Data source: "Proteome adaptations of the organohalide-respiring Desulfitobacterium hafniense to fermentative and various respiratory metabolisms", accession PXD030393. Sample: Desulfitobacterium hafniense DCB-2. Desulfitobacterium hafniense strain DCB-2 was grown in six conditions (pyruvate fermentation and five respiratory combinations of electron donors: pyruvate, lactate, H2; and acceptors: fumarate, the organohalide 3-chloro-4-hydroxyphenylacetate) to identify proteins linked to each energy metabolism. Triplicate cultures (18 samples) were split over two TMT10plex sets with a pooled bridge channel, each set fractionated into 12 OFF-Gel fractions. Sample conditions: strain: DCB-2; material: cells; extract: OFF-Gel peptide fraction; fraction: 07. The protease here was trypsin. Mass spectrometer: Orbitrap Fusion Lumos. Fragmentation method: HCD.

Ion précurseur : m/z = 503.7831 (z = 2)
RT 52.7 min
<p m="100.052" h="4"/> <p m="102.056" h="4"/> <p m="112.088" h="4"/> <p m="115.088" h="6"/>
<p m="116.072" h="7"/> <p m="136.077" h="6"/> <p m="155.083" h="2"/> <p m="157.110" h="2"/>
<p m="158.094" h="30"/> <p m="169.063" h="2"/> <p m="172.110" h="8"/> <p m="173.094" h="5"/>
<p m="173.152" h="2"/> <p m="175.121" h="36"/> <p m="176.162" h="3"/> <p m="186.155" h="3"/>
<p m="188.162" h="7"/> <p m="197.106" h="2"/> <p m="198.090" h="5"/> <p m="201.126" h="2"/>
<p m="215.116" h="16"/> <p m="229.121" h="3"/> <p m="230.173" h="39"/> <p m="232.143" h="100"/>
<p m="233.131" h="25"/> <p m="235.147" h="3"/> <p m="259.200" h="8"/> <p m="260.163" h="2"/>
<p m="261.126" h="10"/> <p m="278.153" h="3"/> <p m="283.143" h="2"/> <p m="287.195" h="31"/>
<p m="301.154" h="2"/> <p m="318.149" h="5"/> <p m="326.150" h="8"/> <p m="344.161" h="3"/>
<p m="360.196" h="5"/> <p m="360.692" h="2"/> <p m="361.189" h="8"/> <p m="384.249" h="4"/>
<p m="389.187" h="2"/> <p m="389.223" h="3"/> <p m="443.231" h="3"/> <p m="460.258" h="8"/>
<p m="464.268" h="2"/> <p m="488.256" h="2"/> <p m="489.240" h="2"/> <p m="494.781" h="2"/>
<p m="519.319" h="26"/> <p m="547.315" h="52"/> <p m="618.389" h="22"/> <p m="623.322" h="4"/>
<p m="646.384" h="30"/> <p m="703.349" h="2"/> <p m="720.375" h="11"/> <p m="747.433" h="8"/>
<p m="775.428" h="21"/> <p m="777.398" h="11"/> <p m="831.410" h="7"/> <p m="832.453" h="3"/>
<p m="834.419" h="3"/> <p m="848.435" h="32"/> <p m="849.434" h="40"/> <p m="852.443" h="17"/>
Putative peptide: [+229.1629]-GPYVEGR (99%)
Modified residues: a TMT 6/10/11-plex tag on the N-terminus | Bond coverage: 6 of 6 | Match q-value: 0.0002 | Taxon: Desulfitobacterium hafniense | Neutral mass: 1005.552 Da | Residues whose order the peaks leave open: none
What each peak is: 232.143 y2+, 547.315 b3+, 230.173 whole tag, 175.121 y1+, 287.195 b1+, 158.094 y1-NH3+, 646.384 b4+, 519.319 a3+, 233.131 PY-CO internal, 618.389 a4+, 775.428 b5+, 215.116 y2-NH3+, 720.375 y6+, 261.126 PY internal, 460.258 y4+, 259.200 a1+, 361.189 y3+, 747.433 a5+, 136.077 Y immonium, 360.196 PYV internal, 384.249 b2+, 102.056 E immonium, 623.322 y5+, 112.088 R-NH3 immonium, 344.161 y3-NH3+, 229.121 VE internal, 443.231 y4-NH3+, 832.453 b6+, 157.110 y1-H2O+, 489.240 PYVE internal, 494.781 parent-H2O++, 201.126 VE-CO internal, 360.692 y6++, 703.349 y6-NH3+